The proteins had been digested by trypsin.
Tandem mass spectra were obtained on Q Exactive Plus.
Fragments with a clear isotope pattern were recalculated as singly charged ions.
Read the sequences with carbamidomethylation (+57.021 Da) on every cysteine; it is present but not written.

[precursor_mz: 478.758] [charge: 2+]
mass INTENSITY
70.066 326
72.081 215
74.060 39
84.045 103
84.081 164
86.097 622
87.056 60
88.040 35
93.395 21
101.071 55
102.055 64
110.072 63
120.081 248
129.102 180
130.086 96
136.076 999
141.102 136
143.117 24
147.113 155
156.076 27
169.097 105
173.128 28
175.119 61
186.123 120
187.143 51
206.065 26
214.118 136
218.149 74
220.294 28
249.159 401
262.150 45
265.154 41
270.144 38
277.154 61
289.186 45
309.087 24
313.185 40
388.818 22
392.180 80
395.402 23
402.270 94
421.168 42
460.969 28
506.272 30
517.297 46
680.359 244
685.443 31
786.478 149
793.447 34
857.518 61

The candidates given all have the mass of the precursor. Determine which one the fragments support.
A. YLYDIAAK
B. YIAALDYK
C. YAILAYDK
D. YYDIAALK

The answer is A, YLYDIAAK. b and y ion matches: 8 for A, 4 for B, 2 for C and 3 for D.

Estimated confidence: firm
Labelled peaks:
136.076,Y immonium
86.097,L/I immonium
249.159,a2
680.359,y6
129.102,y1-18
84.081,K-17 immonium
147.113,y1
130.086,y1-17
402.270,y4
392.180,internal-LYD
218.149,y2
277.154,b2
517.297,y5
289.186,y3
88.040,D immonium
793.447,y7